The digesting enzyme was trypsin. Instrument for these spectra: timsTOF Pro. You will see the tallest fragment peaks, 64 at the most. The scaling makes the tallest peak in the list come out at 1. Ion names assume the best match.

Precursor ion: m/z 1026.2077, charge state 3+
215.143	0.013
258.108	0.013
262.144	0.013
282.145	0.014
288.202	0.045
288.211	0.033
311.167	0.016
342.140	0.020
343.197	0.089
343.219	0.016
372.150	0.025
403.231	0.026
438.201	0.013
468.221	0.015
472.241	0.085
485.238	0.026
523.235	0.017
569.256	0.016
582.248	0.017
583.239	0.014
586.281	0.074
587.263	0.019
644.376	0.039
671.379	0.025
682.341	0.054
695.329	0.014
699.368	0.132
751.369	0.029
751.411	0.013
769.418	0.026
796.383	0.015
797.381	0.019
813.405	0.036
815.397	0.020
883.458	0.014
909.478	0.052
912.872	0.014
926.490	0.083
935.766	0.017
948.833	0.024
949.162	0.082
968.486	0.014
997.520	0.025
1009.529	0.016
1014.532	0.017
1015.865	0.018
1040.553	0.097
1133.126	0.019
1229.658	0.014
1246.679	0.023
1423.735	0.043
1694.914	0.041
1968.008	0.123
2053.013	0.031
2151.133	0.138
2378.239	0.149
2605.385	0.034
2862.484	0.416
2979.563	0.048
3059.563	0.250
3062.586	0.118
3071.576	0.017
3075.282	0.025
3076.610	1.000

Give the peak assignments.
288.202,y2+ +LR
403.231,y3+ +D
644.376,y6+ +GAL
1423.735,y13+
1694.914,y16+ +SAI
883.458,y17++ +A
1040.553,y20++ +LNS
2151.133,y21+ +A
2378.239,y23+ +NL
2605.385,y25+ +NL
2862.484,y27+ +QE
215.143,b2+ +TI
343.197,b3+ +Q
472.241,b4+ +E
586.281,b5+ +N
699.368,b6+ +L
813.405,b7+ +N
926.490,b8+ +L
997.520,b9+ +A
569.256,b5-NH3+
682.341,b6-NH3+
796.383,b7-NH3+
909.478,b8-NH3+
3076.610,prec+
258.108,int(QE)
372.150,int(QEN)
485.238,int(IQEN)

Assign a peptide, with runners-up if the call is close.
TIQENLNLALNSASAIGC[Carbamidomethyl]HVVNIGALDLR (secure)

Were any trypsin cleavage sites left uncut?
None present.

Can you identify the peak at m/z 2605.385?
mz=2605.385; ion=y25+; description=the last 25 residues (NLNLALNSASAIGCHVVNIGALDLR), charge 1+

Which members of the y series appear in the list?
y2, y3, y6, y13, y16, y17, y20, y21, y23, y25 and y27.

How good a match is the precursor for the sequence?
-4.0 ppm, based on a calculated m/z of 1026.2118.